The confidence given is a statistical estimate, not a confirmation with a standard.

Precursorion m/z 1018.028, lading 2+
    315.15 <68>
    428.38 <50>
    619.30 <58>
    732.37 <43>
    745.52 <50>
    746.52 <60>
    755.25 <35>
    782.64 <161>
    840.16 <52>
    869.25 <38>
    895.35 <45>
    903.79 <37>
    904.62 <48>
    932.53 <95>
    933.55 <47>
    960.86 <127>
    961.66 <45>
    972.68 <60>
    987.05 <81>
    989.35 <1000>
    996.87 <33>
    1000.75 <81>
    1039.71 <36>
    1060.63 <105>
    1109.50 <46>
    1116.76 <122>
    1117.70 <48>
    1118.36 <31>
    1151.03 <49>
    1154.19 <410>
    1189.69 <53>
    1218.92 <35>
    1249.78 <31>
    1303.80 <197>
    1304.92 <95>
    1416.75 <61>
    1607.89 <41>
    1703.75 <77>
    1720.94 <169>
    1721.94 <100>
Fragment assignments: 315.15 y3 +PAK; 428.38 y4 +I; 932.53 y9; 1060.63 y10 +K; 1189.69 y11 +E; 1303.80 y12 +N; 1416.75 y13 +I; 782.64 y14 2+ +F; 840.16 y15 2+ +D; 960.86 y17 2+ +IQ; 619.30 b5; 732.37 b6 +I; 1607.89 b14; 1720.94 b15 +I; 1249.78 b10-NH3; 1703.75 b15-NH3; 933.55 y9 M+1; 1304.92 y12 M+1; 1721.94 b15 M+1
Interpretation: DIQDFINEKYNGAVIPAK (confidence 0.99)
Calculated mass: 2034.0422 Da
Share of listed intensity explained: 41%
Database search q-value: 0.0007
Protein: Lipoprotein (NWMN_0782, A0A0H3K6X5)
Location: 256-273
Protein's organism: Staphylococcus aureus
Precursor neutral mass: 2034.041 Da
Order taken from the database: I2-Q3, Y10-V14, P16-K18

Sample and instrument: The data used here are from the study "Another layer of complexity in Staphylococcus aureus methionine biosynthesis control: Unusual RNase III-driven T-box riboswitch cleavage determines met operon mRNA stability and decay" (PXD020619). Source species: Staphylococcus aureus subsp. aureus str. Newman. Conditions of this sample: strain: Newman; material: cells; medium: chemically defined medium without methionine; treatment: methionine addition after methionine deprivation; dose: 10 mM methionine. Proteins were cut into peptides with trypsin. MS2 resolution: low (0.5 m/z tolerance).